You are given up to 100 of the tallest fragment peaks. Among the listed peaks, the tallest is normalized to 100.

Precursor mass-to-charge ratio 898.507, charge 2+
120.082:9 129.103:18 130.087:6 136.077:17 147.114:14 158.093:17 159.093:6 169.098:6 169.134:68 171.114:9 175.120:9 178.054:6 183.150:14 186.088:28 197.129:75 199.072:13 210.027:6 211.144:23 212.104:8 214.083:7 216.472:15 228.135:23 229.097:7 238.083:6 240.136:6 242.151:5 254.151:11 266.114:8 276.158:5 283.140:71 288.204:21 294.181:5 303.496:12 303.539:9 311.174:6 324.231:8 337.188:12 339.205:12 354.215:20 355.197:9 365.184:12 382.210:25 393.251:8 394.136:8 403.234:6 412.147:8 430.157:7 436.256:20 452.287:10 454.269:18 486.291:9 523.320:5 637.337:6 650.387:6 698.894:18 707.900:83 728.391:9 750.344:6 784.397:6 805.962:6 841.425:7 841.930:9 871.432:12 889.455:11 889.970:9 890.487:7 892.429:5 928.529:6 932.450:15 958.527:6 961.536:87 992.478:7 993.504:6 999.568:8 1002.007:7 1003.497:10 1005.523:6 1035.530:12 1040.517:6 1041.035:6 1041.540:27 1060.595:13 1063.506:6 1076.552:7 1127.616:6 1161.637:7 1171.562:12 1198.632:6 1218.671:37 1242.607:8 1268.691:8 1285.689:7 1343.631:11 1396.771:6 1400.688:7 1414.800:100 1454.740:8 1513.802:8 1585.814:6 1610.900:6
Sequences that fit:
1) NAPVPVGTVPIYQALEK (99%)
Elemental formula: C83H134N20O24
Theoretical neutral mass: 1794.9880 Da
Matched intensity: 45%
Cleavages seen: 9 of 16
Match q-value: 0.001
From protein: Phosphomethylpyrimidine synthase (thiC, A0ABT6TCQ5)
Residues the ladder does not order: N1-A2, P5-V6, P10-L15
Annotation: y1-H2O at 129.10 | y1-NH3 at 130.09 | imm Y at 136.08 | y1 at 147.11 | a2 at 158.09 | b2 at 186.09 | int PVG at 254.15 | b3-NH3 at 266.11 | y2 at 276.16 | b3 at 283.14 | int PVP at 294.18 | a4 at 354.22 | int PVGT at 355.20 | b4-NH3 at 365.18 | b4 at 382.21 | int PVPV at 393.25 | int PVGTV at 454.27 | y13-H2O++ at 698.89 | y13++ at 707.90 | y15++ at 805.96 | y8 at 961.54 | y9 at 1060.60 | y10 at 1161.64 | y11 at 1218.67 | y13-H2O at 1396.77 | y13 at 1414.80 | y15 at 1610.90

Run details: Material from Cohnella sp. was analysed. Sample details: strain: 56 VKM B-36720; genome: JAZDQE000000000; material: culture supernatant (secretome); extract: in-gel tryptic digest. The peptides result from digestion with trypsin. Fragment spectra were generated by HCD and measured on Q Exactive HF.